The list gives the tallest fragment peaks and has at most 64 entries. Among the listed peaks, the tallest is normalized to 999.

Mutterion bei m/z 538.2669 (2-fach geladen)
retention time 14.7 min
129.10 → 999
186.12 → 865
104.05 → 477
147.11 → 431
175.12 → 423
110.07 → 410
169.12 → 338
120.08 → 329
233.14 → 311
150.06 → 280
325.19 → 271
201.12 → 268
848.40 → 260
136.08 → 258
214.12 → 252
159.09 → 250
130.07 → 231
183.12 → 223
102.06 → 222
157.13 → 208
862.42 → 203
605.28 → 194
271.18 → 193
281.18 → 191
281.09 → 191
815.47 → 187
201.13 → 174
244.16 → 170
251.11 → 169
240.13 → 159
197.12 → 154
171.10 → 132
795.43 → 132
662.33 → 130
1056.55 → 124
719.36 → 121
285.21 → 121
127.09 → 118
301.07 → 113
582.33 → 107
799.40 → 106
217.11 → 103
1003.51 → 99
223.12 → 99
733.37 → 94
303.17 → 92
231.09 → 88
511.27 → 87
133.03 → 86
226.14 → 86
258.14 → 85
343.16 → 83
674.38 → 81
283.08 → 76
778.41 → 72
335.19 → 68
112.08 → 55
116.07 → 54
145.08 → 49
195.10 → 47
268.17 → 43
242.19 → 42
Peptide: NVEKPVQMM 99%
Mods: none
Calculated monoisotopic mass: 1074.5202 Da
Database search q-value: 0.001
Measured neutral mass: 1074.519 Da
Specificity: one end was not made by the enzyme
Assignments: 102.06 -> Imm-E, 104.05 -> Imm-M, 150.06 -> y1, 186.12 -> a2, 214.12 -> b2, 325.19 -> b6-18^2+, 343.16 -> b3, 605.28 -> y5, 733.37 -> y6, 778.41 -> b7-17, 795.43 -> b7, 862.42 -> y7

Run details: Cleavage enzyme: trypsin.